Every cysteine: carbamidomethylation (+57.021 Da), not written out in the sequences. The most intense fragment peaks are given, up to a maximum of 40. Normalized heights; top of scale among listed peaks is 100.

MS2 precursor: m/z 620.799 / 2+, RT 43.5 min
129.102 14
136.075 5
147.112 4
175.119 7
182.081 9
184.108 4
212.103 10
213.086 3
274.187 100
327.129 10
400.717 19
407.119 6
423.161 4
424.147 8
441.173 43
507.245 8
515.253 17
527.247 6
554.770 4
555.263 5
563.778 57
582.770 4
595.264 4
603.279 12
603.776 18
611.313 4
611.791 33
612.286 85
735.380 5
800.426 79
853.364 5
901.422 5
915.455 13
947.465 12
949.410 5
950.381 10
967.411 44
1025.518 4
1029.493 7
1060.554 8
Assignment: NPNDPGEKDVR [confident]
Modified residues: none
Molecular formula: C50H81N17O20
Explained intensity: 81%
Bonds covered: 6 of 10
Observed mass: 1239.583 Da
Order taken from the database: P5-D9
Identified fragments: 274.187 is y2, 612.286 is parent-NH3++, 800.426 is y7, 563.778 is y10++, 967.411 is b9, 441.173 is b4, 611.791 is parent-H2O++, 400.717 is y7++, 515.253 is y9++, 915.455 is y8, 950.381 is b9-NH3, 212.103 is b2, 327.129 is int PND, 424.147 is b4-NH3, 175.119 is y1, 1029.493 is y9, 527.247 is int PGEKD, 555.263 is y10-NH3++, 423.161 is b4-H2O, 184.108 is a2, 554.770 is y10-H2O++, 213.086 is int DP

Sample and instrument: Recorded for this sample: run type: standard. Fragmentation was carried out by HCD. No biological sample was used; the peptides were synthesised.